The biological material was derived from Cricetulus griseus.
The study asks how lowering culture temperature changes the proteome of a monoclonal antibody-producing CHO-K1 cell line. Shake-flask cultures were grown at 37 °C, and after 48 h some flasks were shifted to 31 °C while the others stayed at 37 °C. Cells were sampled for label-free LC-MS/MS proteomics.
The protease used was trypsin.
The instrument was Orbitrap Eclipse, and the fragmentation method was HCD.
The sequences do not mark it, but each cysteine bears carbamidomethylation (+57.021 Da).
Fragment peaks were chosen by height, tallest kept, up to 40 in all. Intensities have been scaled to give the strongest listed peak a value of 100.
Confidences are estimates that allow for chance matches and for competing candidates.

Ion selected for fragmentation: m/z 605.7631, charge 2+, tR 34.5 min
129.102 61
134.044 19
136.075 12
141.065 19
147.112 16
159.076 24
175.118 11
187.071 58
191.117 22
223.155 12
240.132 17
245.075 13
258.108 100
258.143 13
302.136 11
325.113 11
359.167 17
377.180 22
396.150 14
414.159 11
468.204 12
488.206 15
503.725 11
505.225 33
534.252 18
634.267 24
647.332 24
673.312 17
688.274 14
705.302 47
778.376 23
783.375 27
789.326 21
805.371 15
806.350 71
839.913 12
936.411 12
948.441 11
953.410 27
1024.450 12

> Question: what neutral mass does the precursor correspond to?
The calculation (m/z − 1.00728) × 2 returns 1209.512 Da.

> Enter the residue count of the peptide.
Length: 11 residues.

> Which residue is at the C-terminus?
D, aspartate.

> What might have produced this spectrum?
ADAFTAEKNED - 0.99

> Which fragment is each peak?
b3 at 258.108 | y7 at 806.350 | b2 at 187.071 | y6 at 705.302 | y4 at 505.225 | y8 at 953.410 | y5 at 634.267 | a2 at 159.076 | y7-NH3 at 789.326 | y1 at 134.044 | internal-EK-H2O at 240.132 | b5-H2O at 488.206 | y6-NH3 at 688.274 | internal-EK at 258.143 | y2-H2O at 245.075 | y9 at 1024.450 | y8-H2O^2 at 468.204 | internal-TAE at 302.136 | b9 at 948.441 | y9-H2O^2 at 503.725

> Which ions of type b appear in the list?
b2, b3 and b9.

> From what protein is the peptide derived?
Deoxyhypusine synthase (Dhps, G3HCV7), residues 359 to 369.

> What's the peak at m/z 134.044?
m/z 134.044, ion y1, the last residue (D), charge 1+.